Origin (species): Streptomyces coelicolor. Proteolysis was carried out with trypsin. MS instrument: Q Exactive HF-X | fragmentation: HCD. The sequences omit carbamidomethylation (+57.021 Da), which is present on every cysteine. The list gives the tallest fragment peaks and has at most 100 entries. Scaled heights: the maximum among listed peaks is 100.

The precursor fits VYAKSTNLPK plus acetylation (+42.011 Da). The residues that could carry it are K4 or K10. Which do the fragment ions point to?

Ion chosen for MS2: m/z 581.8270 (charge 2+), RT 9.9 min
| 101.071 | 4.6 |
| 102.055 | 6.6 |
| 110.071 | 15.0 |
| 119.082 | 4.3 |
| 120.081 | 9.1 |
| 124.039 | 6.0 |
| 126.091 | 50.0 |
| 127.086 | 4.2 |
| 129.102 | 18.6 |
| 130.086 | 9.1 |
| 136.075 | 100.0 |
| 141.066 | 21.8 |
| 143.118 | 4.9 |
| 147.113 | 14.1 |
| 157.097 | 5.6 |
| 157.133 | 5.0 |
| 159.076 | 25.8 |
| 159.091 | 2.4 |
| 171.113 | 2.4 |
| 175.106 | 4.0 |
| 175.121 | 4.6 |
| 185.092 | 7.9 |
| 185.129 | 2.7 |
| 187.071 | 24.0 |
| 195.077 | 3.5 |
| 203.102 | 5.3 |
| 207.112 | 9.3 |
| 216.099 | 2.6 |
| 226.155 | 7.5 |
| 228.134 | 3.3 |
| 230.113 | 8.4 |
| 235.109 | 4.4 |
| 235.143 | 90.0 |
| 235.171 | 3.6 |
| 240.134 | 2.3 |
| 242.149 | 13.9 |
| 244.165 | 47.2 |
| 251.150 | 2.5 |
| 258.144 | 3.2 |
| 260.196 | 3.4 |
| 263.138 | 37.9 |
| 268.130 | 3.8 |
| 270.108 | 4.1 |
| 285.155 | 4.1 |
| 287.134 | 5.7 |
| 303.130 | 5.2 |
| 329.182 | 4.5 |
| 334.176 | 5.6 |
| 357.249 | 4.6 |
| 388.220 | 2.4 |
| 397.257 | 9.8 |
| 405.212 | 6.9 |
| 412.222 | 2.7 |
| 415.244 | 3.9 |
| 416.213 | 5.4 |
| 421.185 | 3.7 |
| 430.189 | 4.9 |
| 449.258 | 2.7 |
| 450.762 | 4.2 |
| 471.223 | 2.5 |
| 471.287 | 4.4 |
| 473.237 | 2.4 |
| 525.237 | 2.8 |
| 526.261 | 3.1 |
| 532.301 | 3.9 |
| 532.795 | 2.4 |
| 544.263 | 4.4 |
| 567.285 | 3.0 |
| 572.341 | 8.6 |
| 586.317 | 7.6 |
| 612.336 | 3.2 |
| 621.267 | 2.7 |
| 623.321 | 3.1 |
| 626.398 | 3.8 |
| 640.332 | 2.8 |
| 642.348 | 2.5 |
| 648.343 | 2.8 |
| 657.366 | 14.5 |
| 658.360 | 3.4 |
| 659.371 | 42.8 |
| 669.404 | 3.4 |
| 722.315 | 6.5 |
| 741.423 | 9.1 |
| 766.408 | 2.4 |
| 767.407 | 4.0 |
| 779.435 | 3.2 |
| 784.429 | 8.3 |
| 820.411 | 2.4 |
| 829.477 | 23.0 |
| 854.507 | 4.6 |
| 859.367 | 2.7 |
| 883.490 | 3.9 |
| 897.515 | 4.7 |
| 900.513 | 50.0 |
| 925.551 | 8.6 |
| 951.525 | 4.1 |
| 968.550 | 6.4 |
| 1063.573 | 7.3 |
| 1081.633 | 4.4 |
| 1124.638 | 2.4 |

Take y1 at 147.113, y2 at 244.165 and y6 at 659.371: this evidence fits K4 and not K10. VYAK[+42.0106]STNLPK, with K4 as the site.

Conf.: almost certain, 99%
Ions assigned:
ion	m/z
K(ac)-NH3 immonium	126.091
y1-H2O	129.102
y1-NH3	130.086
Y immonium	136.075
K(ac) immonium	143.118
y1	147.113
internal-YA-CO	207.112
internal-TN	216.099
y2-H2O	226.155
internal-NL	228.134
internal-YA	235.109
a2	235.143
internal-K[+42.0106]S-H2O	240.134
internal-AK[+42.0106]	242.149
y2	244.165
internal-K[+42.0106]S	258.144
b2	263.138
internal-STN	303.130
internal-AK[+42.0106]S	329.182
b3	334.176
y3	357.249
internal-YAK[+42.0106]	405.212
y7++	415.244
internal-STNL	416.213
y8++	450.762
y4	471.287
internal-K[+42.0106]STN	473.237
y5	572.341
y6-NH3	642.348
y6	659.371
y7	829.477
y8-NH3	883.490
y8	900.513
y9	1063.573